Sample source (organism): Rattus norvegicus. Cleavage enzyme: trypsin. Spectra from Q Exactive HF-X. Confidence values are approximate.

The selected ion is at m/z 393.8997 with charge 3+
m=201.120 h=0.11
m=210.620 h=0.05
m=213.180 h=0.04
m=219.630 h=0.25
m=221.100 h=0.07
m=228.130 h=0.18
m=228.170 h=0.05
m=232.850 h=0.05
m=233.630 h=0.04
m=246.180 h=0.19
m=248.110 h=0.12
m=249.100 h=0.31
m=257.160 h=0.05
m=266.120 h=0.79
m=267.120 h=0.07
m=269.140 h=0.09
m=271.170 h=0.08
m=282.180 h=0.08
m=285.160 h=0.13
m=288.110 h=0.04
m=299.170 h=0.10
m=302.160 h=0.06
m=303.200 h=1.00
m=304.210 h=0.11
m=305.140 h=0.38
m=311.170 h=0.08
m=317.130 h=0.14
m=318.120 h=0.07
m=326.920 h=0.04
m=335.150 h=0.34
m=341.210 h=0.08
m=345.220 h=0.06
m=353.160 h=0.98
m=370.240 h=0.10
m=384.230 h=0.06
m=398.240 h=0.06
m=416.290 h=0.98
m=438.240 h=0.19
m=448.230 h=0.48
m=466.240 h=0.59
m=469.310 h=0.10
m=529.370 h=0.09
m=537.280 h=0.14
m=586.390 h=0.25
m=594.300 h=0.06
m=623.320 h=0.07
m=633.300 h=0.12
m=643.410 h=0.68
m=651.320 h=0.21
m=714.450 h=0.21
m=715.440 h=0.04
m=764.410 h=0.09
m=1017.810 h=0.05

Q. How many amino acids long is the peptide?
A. Number of residues: 12.

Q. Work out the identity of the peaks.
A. 228.170 y2-H2O, 246.180 y2, 248.110 b2-H2O, 249.100 b2-NH3, 266.120 b2, 269.140 b5^2, 299.170 int. LAGG, 303.200 y3, 335.150 b3-H2O, 353.160 b3, 416.290 y4, 448.230 b4-H2O, 466.240 b4, 529.370 y5, 537.280 b5, 586.390 y6, 594.300 b6, 633.300 b7-H2O, 643.410 y7, 651.320 b7, 714.450 y8, 764.410 b8

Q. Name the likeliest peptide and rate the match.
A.
1) HQSLAGGIIGVK (99%)

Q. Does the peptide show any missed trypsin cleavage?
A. It has none.

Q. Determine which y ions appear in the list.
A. y2, y3, y4, y5, y6, y7 and y8.

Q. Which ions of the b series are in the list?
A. b2, b3, b4, b5, b6, b7 and b8.

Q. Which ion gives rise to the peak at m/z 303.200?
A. m/z: 303.200 | Ion: y3 | Description: the last 3 residues (GVK), charge 1+